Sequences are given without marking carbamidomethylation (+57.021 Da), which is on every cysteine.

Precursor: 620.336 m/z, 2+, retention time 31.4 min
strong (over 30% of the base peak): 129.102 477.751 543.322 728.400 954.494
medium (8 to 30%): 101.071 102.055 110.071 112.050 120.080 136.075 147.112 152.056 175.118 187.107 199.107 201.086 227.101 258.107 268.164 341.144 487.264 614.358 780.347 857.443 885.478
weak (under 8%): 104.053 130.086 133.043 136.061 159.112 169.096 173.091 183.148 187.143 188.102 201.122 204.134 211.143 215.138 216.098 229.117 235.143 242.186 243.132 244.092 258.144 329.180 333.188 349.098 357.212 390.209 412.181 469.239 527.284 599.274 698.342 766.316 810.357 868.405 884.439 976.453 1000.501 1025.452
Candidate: VSVPENAPLGTR
Probability: 0.99
Modifications: none
Molecular formula: C53H90N16O18
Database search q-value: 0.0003
From protein: Protocadherin-like protein (LOC116305706, A0A6P8J133)
Termini: one end was not made by the enzyme
Stretches of unproven order: V1-S2, P8-L9, G10-T11
Peak identities:
954.494: y9
477.751: y9^2
728.400: y7
543.322: y5
857.443: y8
227.101: PE internal
199.107: PE-CO internal
187.107: b2
268.164: b3-H2O
341.144: PEN internal
614.358: y6
102.055: immonium E
175.118: y1
169.096: b2-H2O
159.112: a2
412.181: PENA internal
183.148: PL-CO internal
469.239: y9-NH3^2
527.284: y10^2
216.098: EN-CO internal
244.092: EN internal
333.188: y3
211.143: PL internal

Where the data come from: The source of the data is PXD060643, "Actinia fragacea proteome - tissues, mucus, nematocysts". Organism(s): Actinia fragacea. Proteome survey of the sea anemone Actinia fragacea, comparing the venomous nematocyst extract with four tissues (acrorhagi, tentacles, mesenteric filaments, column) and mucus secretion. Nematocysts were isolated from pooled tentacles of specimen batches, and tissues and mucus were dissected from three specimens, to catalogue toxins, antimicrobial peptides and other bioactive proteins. Sample details: extract: SDT buffer protein extract, trypsin digest. Enzyme used for proteolysis: trypsin. The mass spectrometer used was Q Exactive HF, with HCD as the fragmentation method.